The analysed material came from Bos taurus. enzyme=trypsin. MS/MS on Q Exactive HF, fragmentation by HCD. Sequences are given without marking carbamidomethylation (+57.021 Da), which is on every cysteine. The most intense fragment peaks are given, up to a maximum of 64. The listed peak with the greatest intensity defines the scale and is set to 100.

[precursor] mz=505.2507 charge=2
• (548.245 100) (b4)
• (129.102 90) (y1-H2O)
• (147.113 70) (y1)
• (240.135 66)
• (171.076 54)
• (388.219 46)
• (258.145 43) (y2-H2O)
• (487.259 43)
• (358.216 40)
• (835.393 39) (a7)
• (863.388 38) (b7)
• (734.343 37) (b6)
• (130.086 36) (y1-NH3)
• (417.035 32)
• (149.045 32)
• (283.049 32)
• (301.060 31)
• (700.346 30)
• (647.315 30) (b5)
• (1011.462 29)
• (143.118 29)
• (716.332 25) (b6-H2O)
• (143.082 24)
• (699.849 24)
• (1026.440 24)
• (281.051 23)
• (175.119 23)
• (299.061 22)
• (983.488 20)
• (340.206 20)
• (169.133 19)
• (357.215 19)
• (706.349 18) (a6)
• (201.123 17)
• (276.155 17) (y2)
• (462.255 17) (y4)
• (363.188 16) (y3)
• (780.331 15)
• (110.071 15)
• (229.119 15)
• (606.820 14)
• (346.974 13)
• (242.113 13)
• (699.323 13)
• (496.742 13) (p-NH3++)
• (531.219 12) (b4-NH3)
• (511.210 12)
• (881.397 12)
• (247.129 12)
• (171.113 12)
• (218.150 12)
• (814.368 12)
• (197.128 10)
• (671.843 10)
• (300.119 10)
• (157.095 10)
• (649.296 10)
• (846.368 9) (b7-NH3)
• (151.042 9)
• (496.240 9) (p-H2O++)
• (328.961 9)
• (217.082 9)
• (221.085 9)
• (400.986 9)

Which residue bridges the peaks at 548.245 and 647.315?
The peaks are 99.070 apart, matching valine (V) with residue mass 99.068.

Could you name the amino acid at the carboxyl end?
The residue is lysine (K).

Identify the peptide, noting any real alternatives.
RFEDVSEK (prob. 0.98)